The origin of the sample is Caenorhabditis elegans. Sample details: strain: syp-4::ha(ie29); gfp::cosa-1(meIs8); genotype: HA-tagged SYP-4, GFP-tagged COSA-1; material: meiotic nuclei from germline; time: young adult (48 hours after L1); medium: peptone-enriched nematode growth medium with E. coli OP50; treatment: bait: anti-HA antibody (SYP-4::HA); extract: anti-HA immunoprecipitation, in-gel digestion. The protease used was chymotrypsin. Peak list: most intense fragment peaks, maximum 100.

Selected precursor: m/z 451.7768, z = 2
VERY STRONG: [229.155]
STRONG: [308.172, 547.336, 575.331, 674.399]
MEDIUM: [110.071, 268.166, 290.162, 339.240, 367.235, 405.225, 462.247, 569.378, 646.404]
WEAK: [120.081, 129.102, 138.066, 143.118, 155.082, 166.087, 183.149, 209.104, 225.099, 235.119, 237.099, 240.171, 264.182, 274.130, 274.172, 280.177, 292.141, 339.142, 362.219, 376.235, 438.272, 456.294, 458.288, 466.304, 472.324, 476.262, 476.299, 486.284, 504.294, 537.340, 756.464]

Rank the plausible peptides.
{"VAHPGLVPL": 0.99}

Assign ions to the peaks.
110.07 H immonium
143.12 a2
155.08 PG internal
209.10 AH internal
229.16 y2
235.12 HP internal
268.17 PGL internal
280.18 a3
290.16 b3-H2O
292.14 HPG internal
308.17 b3
367.24 PGLV internal
405.23 b4
462.25 b5
547.34 a6
575.33 b6
646.40 a7
674.40 b7

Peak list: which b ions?
b3, b4, b5, b6 and b7.

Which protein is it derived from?
Bifunctional glyoxylate cycle protein (icl-1, Q10663), residues 802 to 810.